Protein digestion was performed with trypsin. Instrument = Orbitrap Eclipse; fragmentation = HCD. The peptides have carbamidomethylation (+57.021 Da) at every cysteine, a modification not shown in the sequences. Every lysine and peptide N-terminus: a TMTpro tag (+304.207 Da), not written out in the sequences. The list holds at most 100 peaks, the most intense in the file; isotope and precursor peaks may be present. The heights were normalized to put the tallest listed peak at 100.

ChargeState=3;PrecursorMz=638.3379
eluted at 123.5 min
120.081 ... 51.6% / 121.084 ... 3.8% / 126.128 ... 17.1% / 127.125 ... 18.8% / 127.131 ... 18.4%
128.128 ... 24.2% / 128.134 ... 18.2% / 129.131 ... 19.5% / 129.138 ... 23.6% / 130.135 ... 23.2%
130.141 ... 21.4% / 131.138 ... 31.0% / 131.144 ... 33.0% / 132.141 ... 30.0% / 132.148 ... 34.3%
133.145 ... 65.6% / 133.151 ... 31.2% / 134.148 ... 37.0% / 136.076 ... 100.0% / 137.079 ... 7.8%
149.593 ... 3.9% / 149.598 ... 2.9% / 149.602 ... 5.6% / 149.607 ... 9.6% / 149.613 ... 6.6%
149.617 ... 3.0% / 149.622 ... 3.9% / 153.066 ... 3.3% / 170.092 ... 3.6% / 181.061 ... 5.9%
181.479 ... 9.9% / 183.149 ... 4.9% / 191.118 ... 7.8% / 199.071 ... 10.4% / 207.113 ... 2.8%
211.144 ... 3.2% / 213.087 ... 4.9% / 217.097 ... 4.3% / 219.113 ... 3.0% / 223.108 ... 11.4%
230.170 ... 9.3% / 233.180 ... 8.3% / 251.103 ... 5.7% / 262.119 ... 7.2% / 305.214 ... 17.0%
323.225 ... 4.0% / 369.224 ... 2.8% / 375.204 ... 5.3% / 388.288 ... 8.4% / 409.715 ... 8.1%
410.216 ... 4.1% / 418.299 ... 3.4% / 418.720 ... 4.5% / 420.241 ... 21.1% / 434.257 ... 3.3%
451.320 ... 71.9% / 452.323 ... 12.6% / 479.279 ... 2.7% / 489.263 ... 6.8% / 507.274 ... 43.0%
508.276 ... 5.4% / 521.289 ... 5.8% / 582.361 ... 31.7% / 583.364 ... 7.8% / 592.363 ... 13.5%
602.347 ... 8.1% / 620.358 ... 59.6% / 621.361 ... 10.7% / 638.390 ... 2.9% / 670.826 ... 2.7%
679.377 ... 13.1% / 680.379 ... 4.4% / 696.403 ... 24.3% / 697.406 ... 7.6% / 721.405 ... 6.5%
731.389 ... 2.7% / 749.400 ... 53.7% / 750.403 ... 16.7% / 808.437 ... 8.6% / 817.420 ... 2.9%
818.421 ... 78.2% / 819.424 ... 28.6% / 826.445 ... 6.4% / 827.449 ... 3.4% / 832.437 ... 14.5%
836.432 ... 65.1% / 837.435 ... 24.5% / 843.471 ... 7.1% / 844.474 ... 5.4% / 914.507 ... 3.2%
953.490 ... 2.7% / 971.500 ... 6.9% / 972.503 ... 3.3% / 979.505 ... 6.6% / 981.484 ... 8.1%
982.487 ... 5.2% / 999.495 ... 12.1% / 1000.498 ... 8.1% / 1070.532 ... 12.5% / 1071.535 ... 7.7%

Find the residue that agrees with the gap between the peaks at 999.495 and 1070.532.
The gap comes to 71.037. The residue that fits is alanine (A), residue mass 71.037.

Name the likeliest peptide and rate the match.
{"N[Deamidated]SLESYAFNMK": 0.99}

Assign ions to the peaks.
| m/z | ion |
|---|---|
| 120.081 | F immonium |
| 121.084 | F immonium iso1 |
| 126.128 | reporter ion |
| 127.125 | reporter ion |
| 127.131 | reporter ion |
| 128.128 | reporter ion |
| 128.134 | reporter ion |
| 129.131 | reporter ion |
| 129.138 | reporter ion |
| 130.135 | reporter ion |
| 130.141 | reporter ion |
| 131.138 | reporter ion |
| 131.144 | reporter ion |
| 132.141 | reporter ion |
| 132.148 | reporter ion |
| 133.145 | reporter ion |
| 133.151 | reporter ion |
| 134.148 | reporter ion |
| 136.076 | Y immonium |
| 137.079 | Y immonium iso1 |
| 191.118 | int(AF-CO) |
| 219.113 | int(AF) |
| 223.108 | int(SY-CO) |
| 251.103 | int(SY) |
| 262.119 | int(FN) |
| 305.214 | whole tag |
| 420.241 | b1 |
| 451.320 | y1 |
| 452.323 | y1 iso1 |
| 479.279 | a2 |
| 489.263 | b2-H2O |
| 507.274 | b2 |
| 508.276 | b2 iso1 |
| 582.361 | y2 |
| 583.364 | y2 iso1 |
| 592.363 | a3 |
| 602.347 | b3-H2O |
| 620.358 | b3 |
| 621.361 | b3 iso1 |
| 679.377 | y3-NH3 |
| 680.379 | y3-NH3 iso1 |
| 696.403 | y3 |
| 697.406 | y3 iso1 |
| 721.405 | a4 |
| 731.389 | b4-H2O |
| 749.400 | b4 |
| 750.403 | b4 iso1 |
| 808.437 | a5 |
| 818.421 | b5-H2O |
| 819.424 | b5-H2O iso1 |
| 826.445 | y4-NH3 |
| 827.449 | y4-NH3 iso1 |
| 836.432 | b5 |
| 837.435 | b5 iso1 |
| 843.471 | y4 |
| 844.474 | y4 iso1 |
| 914.507 | y5 |
| 971.500 | a6 |
| 972.503 | a6 iso1 |
| 981.484 | b6-H2O |
| 982.487 | b6-H2O iso1 |
| 999.495 | b6 |
| 1000.498 | b6 iso1 |
| 1070.532 | b7 |
| 1071.535 | b7 iso1 |

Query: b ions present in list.
b1, b2, b3, b4, b5, b6 and b7.

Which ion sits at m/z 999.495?
The ion at m/z 999.495 is b6, corresponding to the first 6 residues (NSLESY), charge 1+.

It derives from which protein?
Heat shock cognate 71 kDa protein (HSPA8, P11142, Homo sapiens), residues 540 to 550 (shared; other genes: 1).